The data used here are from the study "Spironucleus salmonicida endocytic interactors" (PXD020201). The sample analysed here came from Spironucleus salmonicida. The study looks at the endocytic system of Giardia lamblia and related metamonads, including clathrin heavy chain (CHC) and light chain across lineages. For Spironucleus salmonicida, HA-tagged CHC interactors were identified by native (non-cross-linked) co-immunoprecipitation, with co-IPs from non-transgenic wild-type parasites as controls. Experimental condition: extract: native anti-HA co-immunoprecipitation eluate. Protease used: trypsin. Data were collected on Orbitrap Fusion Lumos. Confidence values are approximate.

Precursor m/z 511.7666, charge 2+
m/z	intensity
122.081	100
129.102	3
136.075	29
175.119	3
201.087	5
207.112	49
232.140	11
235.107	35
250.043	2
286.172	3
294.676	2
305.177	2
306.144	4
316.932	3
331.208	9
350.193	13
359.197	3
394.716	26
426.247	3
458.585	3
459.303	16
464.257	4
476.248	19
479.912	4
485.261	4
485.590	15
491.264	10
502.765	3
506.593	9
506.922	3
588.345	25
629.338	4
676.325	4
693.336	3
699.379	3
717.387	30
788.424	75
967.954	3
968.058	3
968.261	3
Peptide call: AYAEEKVGR
Conf.: 0.99
Other candidates: none
PTMs: none
Formula: C44H71N13O15
Mass error: -0.6 ppm
Share of listed intensity explained: 66%
Cleavages seen: 8 of 8
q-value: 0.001
Labelled peaks: immonium Y = 136.08, y1+ = 175.12, AE internal = 201.09, a2+ = 207.11, y2+ = 232.14, b2+ = 235.11, y5++ = 294.68, b3+ = 306.14, y3+ = 331.21, y6-H2O++ = 350.19, y6++ = 359.20, y7++ = 394.72, y4+ = 459.30, y8++ = 476.25, parent-H2O++ = 502.77, y5+ = 588.35, y6-H2O+ = 699.38, y6+ = 717.39, y7+ = 788.42